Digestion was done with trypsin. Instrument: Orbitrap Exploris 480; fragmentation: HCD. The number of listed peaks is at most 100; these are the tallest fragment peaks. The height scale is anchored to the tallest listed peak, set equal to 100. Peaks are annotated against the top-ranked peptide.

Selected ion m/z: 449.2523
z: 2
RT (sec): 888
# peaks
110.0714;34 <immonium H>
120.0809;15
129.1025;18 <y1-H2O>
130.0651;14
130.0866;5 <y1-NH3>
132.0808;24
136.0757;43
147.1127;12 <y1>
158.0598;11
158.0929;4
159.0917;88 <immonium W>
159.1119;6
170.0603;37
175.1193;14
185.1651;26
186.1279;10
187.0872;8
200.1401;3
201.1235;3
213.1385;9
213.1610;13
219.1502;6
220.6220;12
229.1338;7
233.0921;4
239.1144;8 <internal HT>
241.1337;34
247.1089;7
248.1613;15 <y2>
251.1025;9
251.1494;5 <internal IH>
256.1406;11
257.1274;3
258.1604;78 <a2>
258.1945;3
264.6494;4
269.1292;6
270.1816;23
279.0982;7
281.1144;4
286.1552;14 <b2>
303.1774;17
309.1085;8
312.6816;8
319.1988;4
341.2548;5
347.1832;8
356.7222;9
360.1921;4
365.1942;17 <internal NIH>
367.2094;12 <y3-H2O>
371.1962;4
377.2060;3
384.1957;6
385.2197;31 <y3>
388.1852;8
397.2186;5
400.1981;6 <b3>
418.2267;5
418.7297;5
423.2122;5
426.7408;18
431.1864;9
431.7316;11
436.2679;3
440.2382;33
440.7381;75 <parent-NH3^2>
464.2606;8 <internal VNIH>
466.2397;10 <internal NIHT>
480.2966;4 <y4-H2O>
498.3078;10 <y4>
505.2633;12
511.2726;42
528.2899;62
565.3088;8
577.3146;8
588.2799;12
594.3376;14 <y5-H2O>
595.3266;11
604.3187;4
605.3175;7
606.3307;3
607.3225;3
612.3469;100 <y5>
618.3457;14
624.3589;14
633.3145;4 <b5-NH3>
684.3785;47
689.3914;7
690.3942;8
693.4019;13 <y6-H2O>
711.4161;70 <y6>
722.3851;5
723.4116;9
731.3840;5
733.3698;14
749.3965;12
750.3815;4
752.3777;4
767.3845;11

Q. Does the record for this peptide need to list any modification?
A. No reportable modification.

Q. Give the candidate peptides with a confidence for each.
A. WVNIHTK
Estimated probability: 99%

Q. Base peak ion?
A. m/z 612.3469, ion y5, the last 5 residues (NIHTK), charge 1+.